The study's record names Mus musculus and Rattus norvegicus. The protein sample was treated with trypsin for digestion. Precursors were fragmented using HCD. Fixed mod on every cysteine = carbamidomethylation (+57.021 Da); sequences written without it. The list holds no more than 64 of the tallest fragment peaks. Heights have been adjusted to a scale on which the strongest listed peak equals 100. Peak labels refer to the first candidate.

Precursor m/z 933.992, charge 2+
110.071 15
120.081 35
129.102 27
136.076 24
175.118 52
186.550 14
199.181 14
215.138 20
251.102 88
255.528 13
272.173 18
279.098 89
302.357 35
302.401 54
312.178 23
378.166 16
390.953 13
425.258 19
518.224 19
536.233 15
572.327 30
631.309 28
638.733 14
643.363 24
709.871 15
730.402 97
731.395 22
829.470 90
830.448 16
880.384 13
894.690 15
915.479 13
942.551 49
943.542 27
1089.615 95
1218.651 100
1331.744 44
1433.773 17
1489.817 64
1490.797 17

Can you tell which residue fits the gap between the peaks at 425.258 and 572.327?
The gap amounts to 147.069; the matching residue is phenylalanine (F) at residue mass 147.068.

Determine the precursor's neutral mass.
1865.969 Da; that is (m/z − 1.00728) times 2.

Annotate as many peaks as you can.
1218.651 (y10); 730.402 (y6); 1089.615 (y9); 829.470 (y7); 279.098 (b2); 251.102 (a2); 1489.817 (y13); 175.118 (y1); 942.551 (y8); 1331.744 (y11); 120.081 (Imm-F); 572.327 (y4); 631.309 (b6-H2O); 943.542 (y8 iso1); 643.363 (y5); 136.076 (Imm-Y); 312.178 (y2); 731.395 (y6 iso1); 215.138 (TL internal); 518.224 (b5-H2O); 425.258 (y3); 1490.797 (y13 iso1); 378.166 (b3); 536.233 (b5); 110.071 (Imm-H)

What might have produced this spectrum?
DYVGTLEFLVSAFLHR
Assignment confidence: 99%
Not ruled out: nothing close